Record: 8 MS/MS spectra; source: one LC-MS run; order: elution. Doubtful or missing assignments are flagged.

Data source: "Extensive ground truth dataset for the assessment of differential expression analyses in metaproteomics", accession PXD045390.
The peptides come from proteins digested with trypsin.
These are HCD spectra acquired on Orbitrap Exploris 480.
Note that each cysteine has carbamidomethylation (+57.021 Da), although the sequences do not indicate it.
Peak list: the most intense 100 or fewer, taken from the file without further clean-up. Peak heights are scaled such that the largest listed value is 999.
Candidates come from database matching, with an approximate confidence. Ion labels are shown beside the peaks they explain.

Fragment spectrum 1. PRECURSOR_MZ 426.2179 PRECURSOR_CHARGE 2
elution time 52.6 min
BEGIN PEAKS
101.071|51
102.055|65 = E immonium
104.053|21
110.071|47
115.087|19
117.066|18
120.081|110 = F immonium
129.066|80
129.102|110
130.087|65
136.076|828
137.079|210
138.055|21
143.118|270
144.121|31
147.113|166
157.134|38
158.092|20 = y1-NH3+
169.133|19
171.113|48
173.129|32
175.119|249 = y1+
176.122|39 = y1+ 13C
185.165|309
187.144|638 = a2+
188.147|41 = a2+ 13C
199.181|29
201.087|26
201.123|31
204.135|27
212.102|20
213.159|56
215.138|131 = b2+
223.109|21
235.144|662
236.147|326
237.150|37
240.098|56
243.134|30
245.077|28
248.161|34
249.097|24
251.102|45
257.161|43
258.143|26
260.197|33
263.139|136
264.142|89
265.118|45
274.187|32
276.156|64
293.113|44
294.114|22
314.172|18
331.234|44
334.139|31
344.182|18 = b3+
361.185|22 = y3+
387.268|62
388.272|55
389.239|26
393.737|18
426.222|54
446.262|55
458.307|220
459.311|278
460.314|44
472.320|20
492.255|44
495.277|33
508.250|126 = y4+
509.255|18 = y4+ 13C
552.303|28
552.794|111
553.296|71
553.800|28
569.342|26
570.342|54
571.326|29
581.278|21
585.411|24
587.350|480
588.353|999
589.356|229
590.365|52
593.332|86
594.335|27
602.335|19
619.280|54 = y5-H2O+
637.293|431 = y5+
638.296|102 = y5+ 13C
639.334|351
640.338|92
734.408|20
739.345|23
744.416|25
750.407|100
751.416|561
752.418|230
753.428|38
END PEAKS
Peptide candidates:
- TIEFGER (confidence 0.60)

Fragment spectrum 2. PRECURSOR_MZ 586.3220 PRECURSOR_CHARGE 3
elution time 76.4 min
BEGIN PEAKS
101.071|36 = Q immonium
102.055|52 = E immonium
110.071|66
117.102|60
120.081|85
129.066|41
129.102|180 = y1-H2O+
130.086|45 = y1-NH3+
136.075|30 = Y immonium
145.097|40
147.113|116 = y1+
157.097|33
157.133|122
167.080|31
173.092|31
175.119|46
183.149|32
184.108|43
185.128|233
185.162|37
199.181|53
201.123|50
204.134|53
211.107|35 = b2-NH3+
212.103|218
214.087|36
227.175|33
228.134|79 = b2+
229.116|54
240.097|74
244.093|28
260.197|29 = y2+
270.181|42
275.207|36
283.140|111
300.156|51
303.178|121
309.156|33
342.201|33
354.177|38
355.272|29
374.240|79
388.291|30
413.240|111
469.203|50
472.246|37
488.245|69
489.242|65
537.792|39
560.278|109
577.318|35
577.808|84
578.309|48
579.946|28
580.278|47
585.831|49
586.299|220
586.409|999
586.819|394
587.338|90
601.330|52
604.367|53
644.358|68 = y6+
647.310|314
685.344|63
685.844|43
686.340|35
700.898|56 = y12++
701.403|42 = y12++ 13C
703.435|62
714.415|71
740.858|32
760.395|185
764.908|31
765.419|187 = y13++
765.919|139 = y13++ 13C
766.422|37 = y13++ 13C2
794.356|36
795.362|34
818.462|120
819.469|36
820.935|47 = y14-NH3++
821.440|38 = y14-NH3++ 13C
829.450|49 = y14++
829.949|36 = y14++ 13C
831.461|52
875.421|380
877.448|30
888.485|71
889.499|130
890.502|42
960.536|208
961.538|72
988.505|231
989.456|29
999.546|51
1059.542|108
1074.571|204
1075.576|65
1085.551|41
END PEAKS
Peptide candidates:
- VQELYRPINPADTLK (confidence 0.90)
Molecular formula: C79H129N21O24
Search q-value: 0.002
Residues whose order the peaks leave open: L4-N9, P10-T13
Apparently also in the isolation window: IAIDLSAADQR (2+, m/z 586.81): 175.119 -> y1+; 185.128 -> b2+; 303.178 -> y2+; 413.240 -> b4+; 489.242 -> y4+; 560.278 -> y5+; 647.310 -> y6+; 760.395 -> y7+; 875.421 -> y8+; 988.505 -> y9+; 1059.542 -> y10+

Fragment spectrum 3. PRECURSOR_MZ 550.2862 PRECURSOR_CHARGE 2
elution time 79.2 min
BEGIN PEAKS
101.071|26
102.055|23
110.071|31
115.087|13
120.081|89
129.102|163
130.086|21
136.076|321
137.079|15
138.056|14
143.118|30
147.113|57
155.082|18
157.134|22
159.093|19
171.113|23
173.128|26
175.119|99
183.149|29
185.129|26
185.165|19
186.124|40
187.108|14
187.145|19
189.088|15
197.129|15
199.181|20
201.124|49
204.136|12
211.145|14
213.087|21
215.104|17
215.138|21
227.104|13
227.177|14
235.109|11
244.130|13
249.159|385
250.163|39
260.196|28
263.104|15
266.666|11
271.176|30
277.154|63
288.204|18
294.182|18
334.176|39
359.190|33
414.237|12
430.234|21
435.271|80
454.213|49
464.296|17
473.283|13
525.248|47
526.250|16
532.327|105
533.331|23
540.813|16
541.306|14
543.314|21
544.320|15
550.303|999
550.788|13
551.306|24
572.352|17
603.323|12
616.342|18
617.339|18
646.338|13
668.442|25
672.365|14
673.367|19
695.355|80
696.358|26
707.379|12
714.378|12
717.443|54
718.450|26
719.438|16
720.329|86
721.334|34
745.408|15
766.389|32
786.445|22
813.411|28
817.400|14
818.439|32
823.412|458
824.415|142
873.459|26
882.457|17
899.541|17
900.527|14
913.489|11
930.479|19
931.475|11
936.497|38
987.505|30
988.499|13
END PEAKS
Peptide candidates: unassigned

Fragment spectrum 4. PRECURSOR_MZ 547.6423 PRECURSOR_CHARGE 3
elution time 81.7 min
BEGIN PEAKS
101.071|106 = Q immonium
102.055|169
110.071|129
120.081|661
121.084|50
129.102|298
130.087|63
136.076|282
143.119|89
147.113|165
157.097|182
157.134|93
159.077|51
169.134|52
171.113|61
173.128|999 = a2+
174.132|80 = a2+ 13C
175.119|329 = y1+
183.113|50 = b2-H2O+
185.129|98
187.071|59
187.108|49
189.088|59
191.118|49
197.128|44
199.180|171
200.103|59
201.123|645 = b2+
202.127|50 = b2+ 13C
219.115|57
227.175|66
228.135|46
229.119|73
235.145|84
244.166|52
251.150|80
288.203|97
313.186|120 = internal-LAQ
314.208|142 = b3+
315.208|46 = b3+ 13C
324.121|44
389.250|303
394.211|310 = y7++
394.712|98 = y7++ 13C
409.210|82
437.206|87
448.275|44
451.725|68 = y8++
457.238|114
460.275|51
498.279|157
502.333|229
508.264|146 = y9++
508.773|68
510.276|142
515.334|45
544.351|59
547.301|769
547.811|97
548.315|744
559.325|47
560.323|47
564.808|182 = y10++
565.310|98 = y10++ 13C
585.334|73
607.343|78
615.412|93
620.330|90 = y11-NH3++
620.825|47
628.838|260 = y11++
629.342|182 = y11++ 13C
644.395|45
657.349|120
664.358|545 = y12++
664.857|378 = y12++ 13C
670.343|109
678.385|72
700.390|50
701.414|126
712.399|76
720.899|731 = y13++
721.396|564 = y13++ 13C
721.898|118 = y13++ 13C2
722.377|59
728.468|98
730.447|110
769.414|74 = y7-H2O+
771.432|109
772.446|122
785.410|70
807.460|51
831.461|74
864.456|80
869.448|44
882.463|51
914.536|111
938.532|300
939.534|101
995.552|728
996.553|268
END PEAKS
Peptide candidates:
- SILAQIIDNRPSGTR (confidence 0.99)
Molecular formula: C69H121N23O23
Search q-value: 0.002
Residues whose order the peaks leave open: S1-I2, N9-T14
Apparently also in the isolation window: NRAPAFAGEAINIGLK (3+, m/z 547.98): 147.113 -> y1+; 510.276 -> b5+; 657.349 -> b6+; 728.468 -> y7+; 785.410 -> b8+

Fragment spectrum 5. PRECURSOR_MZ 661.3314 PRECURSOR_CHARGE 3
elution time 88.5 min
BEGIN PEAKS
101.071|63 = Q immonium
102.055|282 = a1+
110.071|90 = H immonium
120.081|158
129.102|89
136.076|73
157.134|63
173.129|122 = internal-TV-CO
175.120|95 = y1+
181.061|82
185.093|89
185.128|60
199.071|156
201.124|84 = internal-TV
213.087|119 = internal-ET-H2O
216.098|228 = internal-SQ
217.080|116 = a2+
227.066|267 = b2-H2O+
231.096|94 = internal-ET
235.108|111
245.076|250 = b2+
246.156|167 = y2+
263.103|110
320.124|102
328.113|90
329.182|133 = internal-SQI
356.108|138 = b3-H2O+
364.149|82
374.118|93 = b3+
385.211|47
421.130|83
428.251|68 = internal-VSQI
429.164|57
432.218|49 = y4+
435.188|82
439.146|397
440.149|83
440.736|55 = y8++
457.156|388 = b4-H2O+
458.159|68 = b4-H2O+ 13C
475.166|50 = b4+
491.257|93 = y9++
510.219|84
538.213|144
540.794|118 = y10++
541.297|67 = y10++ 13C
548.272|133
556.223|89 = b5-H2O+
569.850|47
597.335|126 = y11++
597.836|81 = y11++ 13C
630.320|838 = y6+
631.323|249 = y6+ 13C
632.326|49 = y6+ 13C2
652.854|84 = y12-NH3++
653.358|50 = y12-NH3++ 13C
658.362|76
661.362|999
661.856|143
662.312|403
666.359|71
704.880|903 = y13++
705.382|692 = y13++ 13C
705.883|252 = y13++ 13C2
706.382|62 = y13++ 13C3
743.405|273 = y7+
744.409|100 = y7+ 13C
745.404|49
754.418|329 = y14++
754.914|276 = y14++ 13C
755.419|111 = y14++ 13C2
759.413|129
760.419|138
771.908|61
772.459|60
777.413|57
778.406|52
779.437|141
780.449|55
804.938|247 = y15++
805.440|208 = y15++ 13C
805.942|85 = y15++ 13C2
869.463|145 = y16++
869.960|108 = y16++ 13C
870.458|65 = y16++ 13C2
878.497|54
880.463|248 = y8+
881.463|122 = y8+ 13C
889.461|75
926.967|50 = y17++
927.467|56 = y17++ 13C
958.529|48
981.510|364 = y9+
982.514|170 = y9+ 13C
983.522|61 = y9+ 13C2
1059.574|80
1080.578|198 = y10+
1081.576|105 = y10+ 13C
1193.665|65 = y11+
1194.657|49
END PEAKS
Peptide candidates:
- EDETVSQIVTHLPTGEAR (confidence 0.99)
Molecular formula: C83H136N24O32
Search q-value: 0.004
Residues whose order the peaks leave open: S6-Q7, P13-T14, G15-E16

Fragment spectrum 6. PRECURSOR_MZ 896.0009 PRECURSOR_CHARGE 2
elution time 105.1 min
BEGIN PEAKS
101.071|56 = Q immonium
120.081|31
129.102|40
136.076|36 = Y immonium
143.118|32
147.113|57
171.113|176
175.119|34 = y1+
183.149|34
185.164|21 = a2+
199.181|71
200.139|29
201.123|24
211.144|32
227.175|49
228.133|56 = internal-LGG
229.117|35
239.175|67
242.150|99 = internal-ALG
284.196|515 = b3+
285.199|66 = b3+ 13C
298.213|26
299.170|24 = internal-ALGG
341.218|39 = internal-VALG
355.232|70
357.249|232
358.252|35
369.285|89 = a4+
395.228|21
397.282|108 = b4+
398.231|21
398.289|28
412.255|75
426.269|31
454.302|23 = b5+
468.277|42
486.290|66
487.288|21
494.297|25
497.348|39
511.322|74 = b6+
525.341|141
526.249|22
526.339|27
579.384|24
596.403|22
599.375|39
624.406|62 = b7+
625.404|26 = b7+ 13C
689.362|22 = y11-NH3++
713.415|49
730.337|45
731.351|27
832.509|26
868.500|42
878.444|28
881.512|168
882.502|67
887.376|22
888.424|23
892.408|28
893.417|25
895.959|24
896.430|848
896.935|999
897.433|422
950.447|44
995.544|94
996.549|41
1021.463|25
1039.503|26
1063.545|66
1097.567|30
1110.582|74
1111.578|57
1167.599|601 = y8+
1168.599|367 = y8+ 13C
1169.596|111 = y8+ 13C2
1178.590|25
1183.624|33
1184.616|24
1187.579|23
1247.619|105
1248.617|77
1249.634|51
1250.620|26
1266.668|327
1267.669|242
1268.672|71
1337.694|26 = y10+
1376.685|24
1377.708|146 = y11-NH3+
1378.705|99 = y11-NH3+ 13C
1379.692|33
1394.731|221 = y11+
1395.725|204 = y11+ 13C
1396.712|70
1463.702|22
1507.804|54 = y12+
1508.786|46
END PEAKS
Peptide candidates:
- IVALGGIYPRQREYR (confidence 0.75)

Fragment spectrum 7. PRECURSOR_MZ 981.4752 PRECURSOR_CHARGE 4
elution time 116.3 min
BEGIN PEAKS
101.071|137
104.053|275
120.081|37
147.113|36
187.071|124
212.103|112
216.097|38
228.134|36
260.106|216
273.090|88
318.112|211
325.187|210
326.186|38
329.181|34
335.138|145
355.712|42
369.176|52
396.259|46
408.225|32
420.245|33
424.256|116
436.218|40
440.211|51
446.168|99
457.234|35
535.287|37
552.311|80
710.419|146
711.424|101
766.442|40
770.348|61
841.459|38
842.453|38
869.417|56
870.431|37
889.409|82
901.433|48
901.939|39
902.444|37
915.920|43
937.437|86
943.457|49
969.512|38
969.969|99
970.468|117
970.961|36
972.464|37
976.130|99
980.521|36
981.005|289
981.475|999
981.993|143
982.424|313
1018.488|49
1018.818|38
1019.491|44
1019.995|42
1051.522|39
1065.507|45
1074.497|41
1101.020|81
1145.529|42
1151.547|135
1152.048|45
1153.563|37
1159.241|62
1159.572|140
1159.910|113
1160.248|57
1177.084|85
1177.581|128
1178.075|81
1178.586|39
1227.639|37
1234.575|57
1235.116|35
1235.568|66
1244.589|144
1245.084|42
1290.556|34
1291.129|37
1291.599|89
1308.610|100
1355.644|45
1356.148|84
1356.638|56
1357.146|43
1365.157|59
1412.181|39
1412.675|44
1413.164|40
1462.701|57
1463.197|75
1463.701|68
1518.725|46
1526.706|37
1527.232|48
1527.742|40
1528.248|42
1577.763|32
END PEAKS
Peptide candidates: unknown

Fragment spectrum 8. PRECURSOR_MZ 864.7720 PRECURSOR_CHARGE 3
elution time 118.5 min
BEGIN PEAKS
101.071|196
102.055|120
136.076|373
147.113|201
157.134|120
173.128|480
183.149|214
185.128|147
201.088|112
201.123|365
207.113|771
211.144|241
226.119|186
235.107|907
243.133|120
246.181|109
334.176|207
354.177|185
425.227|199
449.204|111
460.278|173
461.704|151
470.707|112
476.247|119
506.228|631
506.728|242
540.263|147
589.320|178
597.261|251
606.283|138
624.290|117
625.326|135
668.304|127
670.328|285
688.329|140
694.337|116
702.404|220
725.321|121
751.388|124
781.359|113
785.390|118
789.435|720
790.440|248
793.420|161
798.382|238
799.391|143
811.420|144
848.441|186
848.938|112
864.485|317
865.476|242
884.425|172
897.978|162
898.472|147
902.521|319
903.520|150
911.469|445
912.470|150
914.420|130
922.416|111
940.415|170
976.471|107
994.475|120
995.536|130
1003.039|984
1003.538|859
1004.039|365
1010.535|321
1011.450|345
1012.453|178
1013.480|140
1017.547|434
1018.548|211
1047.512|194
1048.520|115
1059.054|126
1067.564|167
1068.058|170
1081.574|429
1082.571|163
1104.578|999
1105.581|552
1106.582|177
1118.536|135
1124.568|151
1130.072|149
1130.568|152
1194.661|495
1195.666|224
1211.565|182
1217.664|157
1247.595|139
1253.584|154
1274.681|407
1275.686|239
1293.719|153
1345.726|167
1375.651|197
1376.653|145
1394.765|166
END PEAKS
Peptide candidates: unidentified
Several fragments fit a peptide of similar m/z: TVPQQAGDAGSQALEPLVDDATVLAVIQGHSNQK (4+, m/z 865.20): 147.113 -> y1+; 201.123 -> b2+; 476.247 -> y4+; 625.326 -> b6+; 670.328 -> y6+; 798.382 -> y7+; 911.469 -> y8+; 1010.535 -> y9+; 1081.574 -> y10+; 1194.661 -> y11+; 1211.565 -> b13+; 1293.719 -> y12+